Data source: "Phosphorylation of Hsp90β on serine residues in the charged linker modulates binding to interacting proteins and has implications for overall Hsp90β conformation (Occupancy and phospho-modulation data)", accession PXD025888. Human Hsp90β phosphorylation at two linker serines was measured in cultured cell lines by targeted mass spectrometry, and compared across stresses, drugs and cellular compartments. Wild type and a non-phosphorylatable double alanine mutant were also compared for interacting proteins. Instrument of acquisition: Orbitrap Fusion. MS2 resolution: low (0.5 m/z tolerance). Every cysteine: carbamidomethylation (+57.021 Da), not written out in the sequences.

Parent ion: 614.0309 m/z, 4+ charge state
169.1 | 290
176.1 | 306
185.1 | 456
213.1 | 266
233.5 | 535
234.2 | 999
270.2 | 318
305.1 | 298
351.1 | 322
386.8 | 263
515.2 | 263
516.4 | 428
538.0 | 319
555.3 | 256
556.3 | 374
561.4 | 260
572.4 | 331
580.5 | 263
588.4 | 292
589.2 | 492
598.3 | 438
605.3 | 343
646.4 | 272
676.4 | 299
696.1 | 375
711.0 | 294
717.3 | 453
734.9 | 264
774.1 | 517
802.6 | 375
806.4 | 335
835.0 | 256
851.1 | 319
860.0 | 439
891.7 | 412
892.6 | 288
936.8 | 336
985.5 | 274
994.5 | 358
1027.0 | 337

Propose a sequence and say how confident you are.
APK[Label:13C(6)15N(2)]PDGPGGGPGGSHM[Oxidation]GGNYGDDR[Label:13C(6)15N(4)]R[Label:13C(6)15N(4)]
Confidence: 99%
Not ruled out: -

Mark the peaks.
b2 169.1; y2 2+ 176.1; y1 185.1; b3 305.1; y2 351.1; y9 2+ 515.2; y15 3+ 538.0; y20 3+ 646.4; y22 3+ 717.3; y15 2+ 806.4; y16 2+ 835.0; y18 2+ 891.7; b21 2+ 936.8; b22-H2O 2+ 985.5; b22 2+ 994.5

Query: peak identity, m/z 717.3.
mz=717.3; ion=y22 3+; description=the last 22 residues (PDGPGGGPGGSHMGGNYGDDRR), charge 3+

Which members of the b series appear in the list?
b2, b3, b21 and b22.